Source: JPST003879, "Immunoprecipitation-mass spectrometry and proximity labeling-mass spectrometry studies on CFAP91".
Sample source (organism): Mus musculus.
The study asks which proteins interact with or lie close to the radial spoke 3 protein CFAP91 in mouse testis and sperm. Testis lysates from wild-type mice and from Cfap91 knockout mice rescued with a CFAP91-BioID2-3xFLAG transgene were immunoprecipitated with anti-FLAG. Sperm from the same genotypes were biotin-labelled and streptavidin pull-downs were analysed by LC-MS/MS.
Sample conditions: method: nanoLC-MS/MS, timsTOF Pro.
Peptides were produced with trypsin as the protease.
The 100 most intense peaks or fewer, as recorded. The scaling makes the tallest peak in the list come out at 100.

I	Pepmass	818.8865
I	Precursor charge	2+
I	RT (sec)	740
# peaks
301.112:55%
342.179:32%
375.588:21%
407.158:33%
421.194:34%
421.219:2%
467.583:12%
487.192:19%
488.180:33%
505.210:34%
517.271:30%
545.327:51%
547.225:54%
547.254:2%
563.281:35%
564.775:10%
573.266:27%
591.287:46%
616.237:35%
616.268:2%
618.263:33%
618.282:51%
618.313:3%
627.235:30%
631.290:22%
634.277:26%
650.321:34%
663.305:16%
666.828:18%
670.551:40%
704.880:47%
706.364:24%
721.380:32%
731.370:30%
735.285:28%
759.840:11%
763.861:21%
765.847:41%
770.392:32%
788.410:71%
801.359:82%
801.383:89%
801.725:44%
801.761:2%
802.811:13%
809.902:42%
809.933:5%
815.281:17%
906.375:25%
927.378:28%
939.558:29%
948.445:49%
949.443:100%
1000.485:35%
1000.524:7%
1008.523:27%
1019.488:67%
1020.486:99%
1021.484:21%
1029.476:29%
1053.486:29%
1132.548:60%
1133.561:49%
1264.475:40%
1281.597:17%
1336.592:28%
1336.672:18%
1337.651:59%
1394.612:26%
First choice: (+57.02)-DQGFIAC(+57.02)GGEDGLLK
Probability correct: 0.45
Alternative assignments: D(+57.02)QGFIAC(+57.02)GGEDGLLK [0.15]
The doubt is over which residue is modified.
Observed mass: 1635.758 Da
Explained peaks under the best match: 545.327: y5+; 788.410: y8+; 948.445: y9+; 1019.488: y10+; 1132.548: y11+; 1336.672: y13+; 301.112: b2+; 505.210: b4+; 618.282: b5+; 906.375: b8+; 1264.475: b12+; 770.392: y8-H2O+; 487.192: b4-H2O+; 488.180: b4-NH3+; 1133.561: y11+ isotope